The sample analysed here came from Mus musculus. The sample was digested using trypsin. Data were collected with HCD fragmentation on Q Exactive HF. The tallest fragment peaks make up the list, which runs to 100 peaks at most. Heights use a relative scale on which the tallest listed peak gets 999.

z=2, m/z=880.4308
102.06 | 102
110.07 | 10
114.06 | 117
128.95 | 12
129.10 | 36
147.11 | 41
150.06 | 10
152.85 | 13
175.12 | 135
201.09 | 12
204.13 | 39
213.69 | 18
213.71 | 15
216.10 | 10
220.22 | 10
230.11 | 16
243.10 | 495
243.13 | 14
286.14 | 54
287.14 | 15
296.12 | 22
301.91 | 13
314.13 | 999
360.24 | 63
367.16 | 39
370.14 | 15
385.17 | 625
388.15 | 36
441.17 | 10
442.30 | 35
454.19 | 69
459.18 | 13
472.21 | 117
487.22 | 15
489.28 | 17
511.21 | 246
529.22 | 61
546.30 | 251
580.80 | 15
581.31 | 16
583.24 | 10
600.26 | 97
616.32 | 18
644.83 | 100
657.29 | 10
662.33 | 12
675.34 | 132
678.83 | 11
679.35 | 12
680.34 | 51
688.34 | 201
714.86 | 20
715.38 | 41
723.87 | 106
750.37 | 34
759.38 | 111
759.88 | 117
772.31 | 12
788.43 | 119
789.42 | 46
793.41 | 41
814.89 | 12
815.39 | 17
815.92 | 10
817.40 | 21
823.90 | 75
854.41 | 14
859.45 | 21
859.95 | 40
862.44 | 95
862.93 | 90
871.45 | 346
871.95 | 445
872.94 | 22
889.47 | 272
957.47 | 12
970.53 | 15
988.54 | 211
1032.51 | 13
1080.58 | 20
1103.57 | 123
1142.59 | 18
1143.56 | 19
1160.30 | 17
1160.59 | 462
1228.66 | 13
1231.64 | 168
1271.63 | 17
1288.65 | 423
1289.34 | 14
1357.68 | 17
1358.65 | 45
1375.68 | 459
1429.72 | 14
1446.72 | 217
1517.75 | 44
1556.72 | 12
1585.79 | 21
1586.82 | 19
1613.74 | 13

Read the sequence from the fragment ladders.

Precursor m/z = 880.4308, charge = 2+, neutral mass = 1758.847 Da.

y ladder as read from the C-terminus, with water plus a proton (19.018) as the base:
y1 147.11: +128.09 = K
y2 204.13: +57.02 = G
y3 360.24: +156.11 = R
y4 489.28: +129.04 = E
y5 546.30: +57.02 = G
y6 675.34: +129.04 = E
y7 788.43: +113.09 = L/I
y8 889.47: +101.04 = T
y9 988.54: +99.07 = V
y10 1103.57: +115.03 = D
y11 1160.59: +57.02 = G
y12 1231.64: +71.05 = A
y13 1288.65: +57.01 = G
y14 1375.68: +87.03 = S
y15 1446.72: +71.04 = A
y16 1517.75: +71.03 = A
From: last y ion; to: whole peptide (MH+); difference: 242.10 = a mass that would fit N + Q

Beginning at a proton (1.007), read the b ions from the N-terminus:
b1 114.06: +113.05 = A with the terminal +42.01
b2 243.10: +129.04 = E
b3 314.13: +71.03 = A
b4 385.17: +71.04 = A
b5 472.21: +87.04 = S
b6 529.22: +57.01 = G
b7 600.26: +71.04 = A
b8 657.29: +57.03 = G
b9 772.31: +115.02 = D
b(n) 1556.72: +784.41 = a gap, left open
b(n) 1613.74: +57.02 = G
Going from the last b ion to the whole peptide (MH+ minus water): 128.10 = K

For the matched peptide, [Acetyl]-AEAASGAGDVTLEGERGK, the calculated mass is 1758.838 Da. The mass differences alone cannot distinguish L from I.

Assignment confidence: confident
Peak labels:
m/z 147.11: y1
m/z 204.13: y2
m/z 360.24: y3
m/z 489.28: y4
m/z 546.30: y5
m/z 675.34: y6
m/z 788.43: y7
m/z 889.47: y8
m/z 988.54: y9
m/z 1103.57: y10
m/z 1160.59: y11
m/z 580.80: y11²⁺
m/z 1231.64: y12
m/z 616.32: y12²⁺
m/z 1288.65: y13
m/z 644.83: y13²⁺
m/z 1375.68: y14
m/z 688.34: y14²⁺
m/z 1446.72: y15
m/z 723.87: y15²⁺
m/z 1517.75: y16
m/z 759.38: y16²⁺
m/z 823.90: y17²⁺
m/z 114.06: b1
m/z 243.10: b2
m/z 314.13: b3
m/z 385.17: b4
m/z 472.21: b5
m/z 529.22: b6
m/z 600.26: b7
m/z 657.29: b8
m/z 772.31: b9
m/z 1556.72: b16
m/z 1613.74: b17
m/z 129.10: y1-H2O
m/z 970.53: y9-H2O
m/z 1142.59: y11-H2O
m/z 1143.56: y11-NH3
m/z 1271.63: y13-NH3
m/z 1357.68: y14-H2O
m/z 1358.65: y14-NH3
m/z 714.86: y15-H2O²⁺
m/z 750.37: y16-H2O²⁺
m/z 815.39: y17-NH3²⁺
m/z 296.12: b3-H2O
m/z 367.16: b4-H2O
m/z 454.19: b5-H2O
m/z 511.21: b6-H2O
m/z 286.14: a3
m/z 201.09: int(EA)
m/z 216.10: int(ASG)
m/z 230.11: int(AAS)
m/z 287.14: int(AASG)
m/z 102.06: Imm-E
m/z 759.88: y16²⁺ iso1